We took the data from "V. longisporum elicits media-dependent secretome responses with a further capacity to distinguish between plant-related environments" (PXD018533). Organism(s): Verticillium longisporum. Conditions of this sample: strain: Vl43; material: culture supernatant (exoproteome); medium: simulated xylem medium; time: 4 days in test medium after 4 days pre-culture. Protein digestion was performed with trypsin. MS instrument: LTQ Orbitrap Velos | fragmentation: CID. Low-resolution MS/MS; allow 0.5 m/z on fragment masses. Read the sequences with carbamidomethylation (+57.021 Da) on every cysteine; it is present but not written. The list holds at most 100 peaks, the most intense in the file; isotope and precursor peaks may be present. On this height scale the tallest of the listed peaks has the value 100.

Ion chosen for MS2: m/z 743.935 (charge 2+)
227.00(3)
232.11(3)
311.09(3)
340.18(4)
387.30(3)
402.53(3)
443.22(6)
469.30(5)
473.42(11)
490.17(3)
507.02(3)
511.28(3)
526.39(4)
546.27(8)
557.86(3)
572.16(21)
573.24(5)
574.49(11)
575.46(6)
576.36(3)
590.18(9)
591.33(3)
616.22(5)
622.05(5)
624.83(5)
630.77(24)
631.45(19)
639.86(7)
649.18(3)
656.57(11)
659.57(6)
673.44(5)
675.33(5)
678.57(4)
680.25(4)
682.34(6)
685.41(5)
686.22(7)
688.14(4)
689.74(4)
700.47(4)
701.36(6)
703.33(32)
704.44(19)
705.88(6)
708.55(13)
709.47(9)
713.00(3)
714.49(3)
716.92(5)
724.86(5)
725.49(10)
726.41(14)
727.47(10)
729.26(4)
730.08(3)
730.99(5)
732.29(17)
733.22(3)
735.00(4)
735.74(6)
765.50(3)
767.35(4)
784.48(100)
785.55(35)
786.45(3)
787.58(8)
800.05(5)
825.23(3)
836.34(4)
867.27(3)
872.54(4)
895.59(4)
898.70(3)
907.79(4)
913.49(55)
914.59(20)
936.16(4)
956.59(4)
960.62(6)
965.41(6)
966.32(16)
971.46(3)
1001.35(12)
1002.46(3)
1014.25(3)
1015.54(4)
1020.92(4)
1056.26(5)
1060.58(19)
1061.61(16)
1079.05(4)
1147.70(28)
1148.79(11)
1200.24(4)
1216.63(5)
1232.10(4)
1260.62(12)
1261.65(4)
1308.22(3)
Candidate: LLISFEPTIANLR [0.99]
Molecular formula: C69H115N17O19
Monoisotopic mass: 1485.8555 Da
Share of listed intensity explained: 47%
Cleavages seen: 6 of 12
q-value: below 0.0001
Measured neutral mass: 1485.855 Da
Residues whose order the peaks leave open: P7-I9, A10-R13
What each peak is:
m/z 473.42: y4
m/z 784.48: y7 +PTI
m/z 913.49: y8 +E
m/z 1060.58: y9 +F
m/z 1147.70: y10 +S
m/z 1260.62: y11 +I
m/z 630.77: y11^2+
m/z 340.18: b3 +LLI
m/z 703.33: b6 +SFE
m/z 895.59: y8-H2O
m/z 685.41: b6-H2O
m/z 574.49: b5 or y10^2+
m/z 704.44: b6 13C
m/z 785.55: y7 13C
m/z 914.59: y8 13C
m/z 1061.61: y9 13C
m/z 1148.79: y10 13C
m/z 1261.65: y11 13C